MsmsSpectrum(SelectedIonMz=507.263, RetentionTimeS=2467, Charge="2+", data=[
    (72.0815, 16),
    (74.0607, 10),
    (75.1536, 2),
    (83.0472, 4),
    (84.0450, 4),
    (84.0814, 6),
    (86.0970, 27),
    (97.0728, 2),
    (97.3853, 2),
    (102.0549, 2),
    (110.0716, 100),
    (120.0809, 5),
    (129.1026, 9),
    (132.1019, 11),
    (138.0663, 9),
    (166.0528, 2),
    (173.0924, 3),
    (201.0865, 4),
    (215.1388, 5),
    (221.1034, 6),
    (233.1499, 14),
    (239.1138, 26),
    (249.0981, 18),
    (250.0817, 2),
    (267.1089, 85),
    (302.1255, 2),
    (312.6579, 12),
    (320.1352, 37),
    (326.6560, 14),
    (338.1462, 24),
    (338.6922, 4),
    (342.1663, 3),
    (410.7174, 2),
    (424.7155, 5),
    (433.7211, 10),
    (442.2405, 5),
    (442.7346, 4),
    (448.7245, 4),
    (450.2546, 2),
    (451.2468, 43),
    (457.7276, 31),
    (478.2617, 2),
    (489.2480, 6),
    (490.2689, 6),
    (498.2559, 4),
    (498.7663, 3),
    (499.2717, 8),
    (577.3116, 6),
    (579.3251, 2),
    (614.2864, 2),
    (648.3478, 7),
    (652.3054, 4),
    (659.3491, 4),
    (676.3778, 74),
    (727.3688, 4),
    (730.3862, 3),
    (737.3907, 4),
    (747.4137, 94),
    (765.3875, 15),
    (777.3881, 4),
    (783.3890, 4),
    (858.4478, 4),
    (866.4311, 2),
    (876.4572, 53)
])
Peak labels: y5 at 579.3251; y6 +P at 676.3778; y6++ at 338.6922; y7 +A at 747.4137; y8 +E at 876.4572; b2 +HE at 267.1089; b3 +A at 338.1462; b8++ at 448.7245; y6-NH3 at 659.3491; y7-NH3 at 730.3862; y8-H2O at 858.4478; b2-H2O at 249.0981; b3-H2O at 320.1352; a2 at 239.1138; p-H2O++ at 498.2559; internal-EA-CO at 173.0924; internal-EA at 201.0865; imm. V at 72.0815; imm. T at 74.0607; imm. E-H2O at 84.0450; imm. E at 102.0549; imm. H at 110.0716; imm. F at 120.0809
Potential peptides:
- HEAPGTFRV (0.99)
PTMs: none
Theoretical neutral mass: 1012.5090 Da
Share of listed intensity explained: 65%
Cleavages seen: 5 of 8
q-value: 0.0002
Protein: E3 ubiquitin-protein ligase DTX3L (DTX3L, Q8TDB6)
Protein positions: 48-56
Residues the ladder does not order: G5-R8

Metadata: The analysed material came from Homo sapiens. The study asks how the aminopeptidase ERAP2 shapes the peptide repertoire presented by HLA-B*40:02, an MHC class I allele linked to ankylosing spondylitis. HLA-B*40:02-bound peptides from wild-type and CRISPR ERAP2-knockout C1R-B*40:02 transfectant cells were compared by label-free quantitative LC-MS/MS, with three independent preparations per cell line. Sample details: strain: HMy2.C1R transfected with HLA-B*40:02; material: B lymphoblastoid cells; extract: HLA class I-bound peptides (W6/32 immunoaffinity, acid elution). No protease digestion was performed before the peptides were measured. Instrument = Q Exactive; fragmentation = HCD.